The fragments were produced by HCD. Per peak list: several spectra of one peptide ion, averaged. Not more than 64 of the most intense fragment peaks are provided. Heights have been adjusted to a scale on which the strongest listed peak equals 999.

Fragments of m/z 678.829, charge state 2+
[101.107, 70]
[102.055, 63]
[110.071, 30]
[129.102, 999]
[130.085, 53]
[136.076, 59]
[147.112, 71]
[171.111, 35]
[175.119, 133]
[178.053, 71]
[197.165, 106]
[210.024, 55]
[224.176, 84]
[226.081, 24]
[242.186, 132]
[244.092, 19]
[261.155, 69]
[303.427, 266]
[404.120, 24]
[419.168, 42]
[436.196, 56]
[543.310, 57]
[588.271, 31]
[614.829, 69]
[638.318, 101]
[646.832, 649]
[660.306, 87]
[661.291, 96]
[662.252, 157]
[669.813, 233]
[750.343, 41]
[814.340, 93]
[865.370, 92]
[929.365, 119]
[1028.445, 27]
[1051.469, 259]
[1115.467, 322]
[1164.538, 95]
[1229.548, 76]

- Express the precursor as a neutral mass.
  1355.643 Da, where the mass equals 2 times (m/z − 1.00728).

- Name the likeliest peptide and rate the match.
  - KISVDSATM(ox)M(ox)NK, probability 99%

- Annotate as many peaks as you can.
  - 101.11: a1
- 129.10: y1-H2O
- 130.09: y1-NH3
- 147.11: y1
- 224.18: b2-H2O
- 242.19: b2
- 261.16: y2
- 543.31: b5
- 646.83: parent-CH4SO 2+
- 750.34: y7-CH4SO
- 814.34: y7
- 865.37: y8-CH4SO
- 929.37: y8
- 1028.45: y9
- 1051.47: y10-CH4SO
- 1115.47: y10
- 1164.54: y11-CH4SO

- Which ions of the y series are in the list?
  y1, y2, y7, y8, y9 and y10.

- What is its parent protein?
  1-deoxy-D-xylulose 5-phosphate reductoisomerase (dxr, P45568), residues 217 to 228.

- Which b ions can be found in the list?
  b2 and b5.